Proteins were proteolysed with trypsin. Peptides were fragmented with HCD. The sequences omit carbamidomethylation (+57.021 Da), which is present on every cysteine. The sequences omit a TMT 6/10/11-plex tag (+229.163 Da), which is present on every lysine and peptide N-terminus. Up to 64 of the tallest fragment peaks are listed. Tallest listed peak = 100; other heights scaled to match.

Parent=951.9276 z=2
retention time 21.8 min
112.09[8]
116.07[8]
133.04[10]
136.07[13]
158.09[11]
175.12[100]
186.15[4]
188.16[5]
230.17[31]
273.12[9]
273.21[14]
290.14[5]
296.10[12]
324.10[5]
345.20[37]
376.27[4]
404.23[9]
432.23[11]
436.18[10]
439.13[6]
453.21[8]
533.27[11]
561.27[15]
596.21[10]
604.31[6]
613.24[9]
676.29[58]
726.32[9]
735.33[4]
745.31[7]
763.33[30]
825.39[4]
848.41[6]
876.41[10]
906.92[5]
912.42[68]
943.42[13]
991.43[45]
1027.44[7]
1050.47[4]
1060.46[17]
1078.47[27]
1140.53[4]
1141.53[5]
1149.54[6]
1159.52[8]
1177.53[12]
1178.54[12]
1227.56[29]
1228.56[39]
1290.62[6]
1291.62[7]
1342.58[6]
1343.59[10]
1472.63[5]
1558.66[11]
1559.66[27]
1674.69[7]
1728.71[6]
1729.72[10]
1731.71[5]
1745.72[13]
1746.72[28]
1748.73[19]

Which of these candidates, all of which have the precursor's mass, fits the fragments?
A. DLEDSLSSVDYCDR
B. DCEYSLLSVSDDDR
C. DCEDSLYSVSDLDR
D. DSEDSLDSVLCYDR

D: DSEDSLDSVLCYDR.

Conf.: very high, 99%
Matched peaks: y1 (175.12), y2 (290.14), y3 (453.21), y4 (613.24), y5 (726.32), y6 (825.39), y7 (912.42), y8 (1027.44), y9 (1140.53), y10 (1227.56), y11 (1342.58), y13 (1558.66), b1 (345.20), b2 (432.23), b3 (561.27), b4 (676.29), b5 (763.33), b6 (876.41), b7 (991.43), b8 (1078.47), b9 (1177.53), b10 (1290.62), y1-NH3 (158.09), y2-NH3 (273.12), y3-NH3 (436.18), y4-NH3 (596.21), b5-H2O (745.31), b8-H2O (1060.46), b9-H2O (1159.52), a2 (404.23), a3 (533.27), a5 (735.33), a6 (848.41), a8 (1050.47), a9 (1149.54), precursor-NH3 2+ (943.42), internal-CY-CO (296.10), internal-CY (324.10), internal-CYD (439.13), imm(R-NH3) (112.09), imm(C(cam)) (133.04), imm(Y) (136.07), tag ion (230.17), y9 iso1 (1141.53), b9 iso1 (1178.54), y10 iso1 (1228.56), b10 iso1 (1291.62), y11 iso1 (1343.59)